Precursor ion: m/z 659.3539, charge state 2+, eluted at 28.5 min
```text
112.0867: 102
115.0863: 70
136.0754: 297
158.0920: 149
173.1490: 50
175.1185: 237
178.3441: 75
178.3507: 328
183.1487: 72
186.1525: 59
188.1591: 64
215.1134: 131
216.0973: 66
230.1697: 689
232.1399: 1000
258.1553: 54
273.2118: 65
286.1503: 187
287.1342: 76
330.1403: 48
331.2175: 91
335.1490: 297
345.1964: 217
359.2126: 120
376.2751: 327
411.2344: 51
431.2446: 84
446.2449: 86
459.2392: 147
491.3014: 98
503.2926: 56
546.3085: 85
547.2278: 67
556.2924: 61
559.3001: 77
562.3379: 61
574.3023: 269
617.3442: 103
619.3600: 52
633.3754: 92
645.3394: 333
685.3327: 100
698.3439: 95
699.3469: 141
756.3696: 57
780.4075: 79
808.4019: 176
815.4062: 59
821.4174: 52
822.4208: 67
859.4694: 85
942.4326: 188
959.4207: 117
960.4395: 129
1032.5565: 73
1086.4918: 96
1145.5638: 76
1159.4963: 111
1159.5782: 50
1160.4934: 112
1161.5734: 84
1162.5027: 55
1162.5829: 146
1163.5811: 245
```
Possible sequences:
  [TMT6plex]-DNPEAADK[TMT6plex] (confident)
Formula: C50[13C]8H94N12[15N]2O20; Calculated monoisotopic mass: 1316.6978 Da; Mass error: -3.4 ppm; Intensity explained: 25%; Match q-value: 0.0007; Specificity: one end was not made by the enzyme
Annotated peaks: 230.17 cleaved tag, 376.28 y1, 345.20 b1, 942.43 b7, 459.24 b2, 685.33 b4, 491.30 y2, 633.38 y4, 859.47 y6, 431.24 a2, 556.29 b3, 562.34 y3, 756.37 b5

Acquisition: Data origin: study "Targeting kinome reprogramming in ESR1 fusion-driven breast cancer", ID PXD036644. Organisms in this study: Homo sapiens and Mus musculus. The study profiles proteome, phosphoproteome and enriched kinome of estrogen receptor-positive breast cancer patient-derived xenograft tumors, including ESR1 fusion-driven models, to find kinase reprogramming that could be targeted. Tumors were compared in multiplexed TMT experiments with deep fractionation and by targeted kinobead assays. Sample details: material: patient-derived xenograft tumor; clinical group: ER-positive breast cancer; fraction: 05. The proteins underwent trypsin digestion. MS instrument: LTQ Orbitrap | fragmentation: HCD.